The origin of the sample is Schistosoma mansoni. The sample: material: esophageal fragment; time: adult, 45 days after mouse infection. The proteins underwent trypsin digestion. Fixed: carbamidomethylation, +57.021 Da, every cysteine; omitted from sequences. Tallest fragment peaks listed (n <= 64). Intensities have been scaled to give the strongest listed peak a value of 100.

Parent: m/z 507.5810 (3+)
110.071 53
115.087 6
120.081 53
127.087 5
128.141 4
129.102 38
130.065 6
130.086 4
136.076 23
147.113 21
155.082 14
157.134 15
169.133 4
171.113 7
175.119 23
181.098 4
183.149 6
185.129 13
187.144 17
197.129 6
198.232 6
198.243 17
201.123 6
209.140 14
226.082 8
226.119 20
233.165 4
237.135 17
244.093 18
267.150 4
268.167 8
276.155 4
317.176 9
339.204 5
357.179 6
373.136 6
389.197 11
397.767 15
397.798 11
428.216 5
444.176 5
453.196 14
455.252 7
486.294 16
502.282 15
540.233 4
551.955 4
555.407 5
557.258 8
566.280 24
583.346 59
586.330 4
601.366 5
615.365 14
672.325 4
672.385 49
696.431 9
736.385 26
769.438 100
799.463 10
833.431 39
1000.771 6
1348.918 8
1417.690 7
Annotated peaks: y1 = 175.12; y3 = 453.20; y4 = 566.28; y6 = 736.39; y7 = 833.43; b2 = 185.13; b4 = 428.22; b5 = 557.26; y3-CH4SO = 389.20; y4-CH4SO = 502.28; y5-CH4SO = 615.37; y6-CH4SO = 672.39; y7-CH4SO = 769.44; b5-NH3 = 540.23; a2 = 157.13
Proposed sequence: LAENEMPGLIMM(ox)R (50%); or LAENEMPGLIM(ox)MR (50%)
Same sequence; the site is what is uncertain.
Protein's organism: Schistosoma mansoni; Neutral mass: 1519.721 Da